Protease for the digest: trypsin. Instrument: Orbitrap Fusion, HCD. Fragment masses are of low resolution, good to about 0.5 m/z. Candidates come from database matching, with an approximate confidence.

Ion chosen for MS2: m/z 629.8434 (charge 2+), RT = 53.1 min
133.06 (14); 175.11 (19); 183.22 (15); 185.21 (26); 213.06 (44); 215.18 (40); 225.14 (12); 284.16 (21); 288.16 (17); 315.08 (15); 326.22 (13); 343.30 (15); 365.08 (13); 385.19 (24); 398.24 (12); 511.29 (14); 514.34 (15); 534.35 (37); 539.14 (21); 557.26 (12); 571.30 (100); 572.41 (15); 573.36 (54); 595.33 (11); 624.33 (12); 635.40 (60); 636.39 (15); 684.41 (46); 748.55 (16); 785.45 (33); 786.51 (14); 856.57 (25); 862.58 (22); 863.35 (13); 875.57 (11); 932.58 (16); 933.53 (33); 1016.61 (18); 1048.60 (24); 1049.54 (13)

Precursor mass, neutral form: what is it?
M = (m/z − 1.00728) × 2 = 1257.672 Da.

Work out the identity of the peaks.
175.11: y_1 +R, 534.35: y_4 +PVY, 635.40: y_5 +T, 748.55: y_6 +I, 862.58: y_7 +N, 933.53: y_8 +A, 1048.60: y_9 +D, 573.36: y_10(2+) +P, 326.22: b_3 +LPD, 511.29: b_5 +AN, 624.33: b_6 +I, 183.22: a_2, 636.39: y_5+i, 1049.54: y_9+i

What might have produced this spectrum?
LPDANITPVYR
ID confidence: near certain, 99%

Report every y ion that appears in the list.
y1, y4, y5, y6, y7, y8, y9 and y10.

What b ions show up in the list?
b3, b5 and b6.